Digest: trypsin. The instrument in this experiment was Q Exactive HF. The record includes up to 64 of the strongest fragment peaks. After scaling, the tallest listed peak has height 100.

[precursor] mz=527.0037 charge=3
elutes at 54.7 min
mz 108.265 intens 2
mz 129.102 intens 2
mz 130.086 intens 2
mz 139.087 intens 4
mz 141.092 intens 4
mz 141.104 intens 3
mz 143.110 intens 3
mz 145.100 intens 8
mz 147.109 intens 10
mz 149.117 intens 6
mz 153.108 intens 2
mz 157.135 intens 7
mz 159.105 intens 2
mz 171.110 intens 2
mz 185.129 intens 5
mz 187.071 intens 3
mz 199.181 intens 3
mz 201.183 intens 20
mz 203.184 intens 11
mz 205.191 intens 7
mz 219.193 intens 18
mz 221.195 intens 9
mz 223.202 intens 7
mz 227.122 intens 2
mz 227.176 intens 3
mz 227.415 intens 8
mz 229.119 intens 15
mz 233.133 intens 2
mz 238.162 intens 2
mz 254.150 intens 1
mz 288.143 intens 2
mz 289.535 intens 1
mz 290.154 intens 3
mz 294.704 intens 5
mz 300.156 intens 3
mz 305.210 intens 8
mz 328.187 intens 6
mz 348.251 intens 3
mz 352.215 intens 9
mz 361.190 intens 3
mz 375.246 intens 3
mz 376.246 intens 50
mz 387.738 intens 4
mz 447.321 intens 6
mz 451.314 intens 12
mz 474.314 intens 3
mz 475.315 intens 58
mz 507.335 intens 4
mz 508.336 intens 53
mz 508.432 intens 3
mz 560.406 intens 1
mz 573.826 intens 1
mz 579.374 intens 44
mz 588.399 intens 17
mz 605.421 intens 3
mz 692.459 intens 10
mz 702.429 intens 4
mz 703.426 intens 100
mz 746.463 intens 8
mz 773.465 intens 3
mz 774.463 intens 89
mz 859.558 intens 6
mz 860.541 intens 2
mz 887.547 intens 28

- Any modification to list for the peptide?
  Yes. Modification entry: an iTRAQ 8-plex tag on the N-terminus and an iTRAQ 8-plex tag on K10.

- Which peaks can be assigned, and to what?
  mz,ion
451.31,y1 +K(+304.21)
508.34,y2 +G
579.37,y3 +A
692.46,y4 +L
376.25,b1 +(+304.21)-A
475.32,b2 +V
588.40,b3 +L
703.43,b4 +D
774.46,b5 +A
887.55,b6 +L
859.56,y6-NH3
348.25,a1
447.32,a2
560.41,a3
746.46,a5
185.13,internal AL
187.07,internal DA
199.18,internal LL-CO
227.18,internal LL
229.12,internal LD
300.16,internal LDA
328.19,internal VLD
305.21,whole tag

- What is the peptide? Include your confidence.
  (+304.21)-AVLDALLAGK(+304.21)
Match probability: 0.99

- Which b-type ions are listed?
  b1, b2, b3, b4, b5 and b6.